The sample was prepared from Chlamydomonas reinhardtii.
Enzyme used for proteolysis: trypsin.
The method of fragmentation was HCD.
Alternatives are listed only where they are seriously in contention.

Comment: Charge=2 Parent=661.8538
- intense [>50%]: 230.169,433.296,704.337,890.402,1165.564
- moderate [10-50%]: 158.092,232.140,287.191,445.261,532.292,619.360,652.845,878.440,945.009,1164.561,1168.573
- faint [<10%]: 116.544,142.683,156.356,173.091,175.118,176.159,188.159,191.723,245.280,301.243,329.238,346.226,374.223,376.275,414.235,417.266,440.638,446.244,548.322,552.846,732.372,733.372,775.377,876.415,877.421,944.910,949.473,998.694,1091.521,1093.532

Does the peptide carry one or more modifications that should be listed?
Yes. To report: a TMT 6/10/11-plex tag on the N-terminus and a TMT 6/10/11-plex tag on K10.

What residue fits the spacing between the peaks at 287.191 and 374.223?
Delta = 87.032; match: serine (S) (residue mass 87.032).

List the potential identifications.
[TMT6plex]-GSASGDADGK[TMT6plex]
Confidence in the match: confident
Lower-ranked matches: n/a

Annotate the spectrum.
230.17 is intact tag; 287.19 is b1; 346.23 is a2; 374.22 is b2; 376.28 is y1; 417.27 is a3; 433.30 is y2; 445.26 is b3; 532.29 is b4; 548.32 is y3; 619.36 is y4; 652.85 is p-H2O++; 704.34 is b6; 775.38 is b7; 878.44 is y7; 890.40 is b8; 949.47 is y8

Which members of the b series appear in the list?
b1, b2, b3, b4, b6, b7 and b8.

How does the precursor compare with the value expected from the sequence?
Theory gives m/z 661.8513; the error is then +3.8 ppm.